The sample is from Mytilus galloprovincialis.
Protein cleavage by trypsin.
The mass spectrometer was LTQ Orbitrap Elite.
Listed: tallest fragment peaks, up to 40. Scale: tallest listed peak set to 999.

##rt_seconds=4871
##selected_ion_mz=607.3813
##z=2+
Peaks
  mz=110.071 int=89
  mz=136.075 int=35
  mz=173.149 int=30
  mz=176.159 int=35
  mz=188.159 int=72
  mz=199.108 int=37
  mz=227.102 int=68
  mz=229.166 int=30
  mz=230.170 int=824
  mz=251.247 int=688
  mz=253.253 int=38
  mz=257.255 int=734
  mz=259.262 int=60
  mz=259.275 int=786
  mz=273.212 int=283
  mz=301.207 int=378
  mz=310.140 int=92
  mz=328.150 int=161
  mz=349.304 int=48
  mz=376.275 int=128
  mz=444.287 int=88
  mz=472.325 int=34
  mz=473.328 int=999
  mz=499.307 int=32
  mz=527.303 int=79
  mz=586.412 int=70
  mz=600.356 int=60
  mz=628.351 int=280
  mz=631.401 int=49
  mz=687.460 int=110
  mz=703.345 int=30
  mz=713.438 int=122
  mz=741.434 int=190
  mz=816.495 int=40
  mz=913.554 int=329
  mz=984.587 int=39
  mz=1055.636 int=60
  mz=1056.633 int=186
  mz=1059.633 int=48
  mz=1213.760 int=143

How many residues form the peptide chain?
Residue count: 7.

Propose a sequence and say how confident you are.
- (tmt)-APETIPK(tmt)	99%

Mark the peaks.
ion	m/z
intact tag	230.17
a(1)	273.21
b(1)	301.21
internal-PET-18	310.14
internal-PET	328.15
y(1)	376.28
y(2)	473.33
a(3)	499.31
b(3)	527.30
y(3)	586.41
a(4)	600.36
b(4)	628.35
y(4)	687.46
a(5)	713.44
b(5)	741.43
y(5)	816.50
y(6)	913.55
prec	1213.76

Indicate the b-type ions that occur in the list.
b1, b3, b4 and b5.

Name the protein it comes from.
DUF268 domain-containing protein (MGAL_10B052326, A0A8B6CV75), residues 96 to 102.

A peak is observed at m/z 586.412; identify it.
You are looking at y(3) at m/z 586.412, which corresponds to the last 3 residues (IPK), charge 1+.

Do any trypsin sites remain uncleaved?
It has none.